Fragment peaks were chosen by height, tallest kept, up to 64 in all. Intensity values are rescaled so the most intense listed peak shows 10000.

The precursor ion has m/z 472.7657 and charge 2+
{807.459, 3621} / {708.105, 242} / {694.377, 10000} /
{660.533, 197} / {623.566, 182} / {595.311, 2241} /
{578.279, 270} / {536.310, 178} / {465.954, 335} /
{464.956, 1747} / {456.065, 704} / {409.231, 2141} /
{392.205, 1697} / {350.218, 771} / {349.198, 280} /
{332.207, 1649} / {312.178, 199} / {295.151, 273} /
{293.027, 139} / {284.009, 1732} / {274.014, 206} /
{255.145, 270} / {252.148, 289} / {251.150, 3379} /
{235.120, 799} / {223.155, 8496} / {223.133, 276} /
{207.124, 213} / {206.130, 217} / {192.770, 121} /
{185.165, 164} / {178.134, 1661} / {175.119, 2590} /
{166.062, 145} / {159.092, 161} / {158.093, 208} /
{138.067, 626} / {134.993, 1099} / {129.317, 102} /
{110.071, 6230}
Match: HIVWPHR
Conf.: near certain
Modifications: none; Formula: C45H65N15O8; Theoretical neutral mass: 943.5141 Da; Error: +3.0 ppm; Intensity explained: 80%; Protein: tRNA-queuosine alpha-mannosyltransferase (GTDC1, Q4AE62); Residues: 285-291; Taxon: Homo sapiens; Stretches of unproven order: none
What each peak is:
{807.459, 3621} y6 / {708.105, 242} ? / {694.377, 10000} y5 /
{660.533, 197} ? / {623.566, 182} ? / {595.311, 2241} y4 /
{578.279, 270} y4-NH3 / {536.310, 178} ? / {465.954, 335} ? /
{464.956, 1747} ? / {456.065, 704} ? / {409.231, 2141} y3 /
{392.205, 1697} y3-NH3 / {350.218, 771} b3 / {349.198, 280} ? /
{332.207, 1649} b3-H2O / {312.178, 199} y2 / {295.151, 273} y2-NH3 /
{293.027, 139} ? / {284.009, 1732} ? / {274.014, 206} ? /
{255.145, 270} ? / {252.148, 289} ? / {251.150, 3379} b2 /
{235.120, 799} internal PH / {223.155, 8496} a2 / {223.133, 276} ? /
{207.124, 213} internal PH-CO / {206.130, 217} ? / {192.770, 121} ? /
{185.165, 164} ? / {178.134, 1661} ? / {175.119, 2590} y1 /
{166.062, 145} ? / {159.092, 161} immonium W / {158.093, 208} y1-NH3 /
{138.067, 626} ? / {134.993, 1099} ? / {129.317, 102} ? /
{110.071, 6230} immonium H

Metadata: The sample comes from Homo sapiens. The spectra were recorded with HCD fragmentation.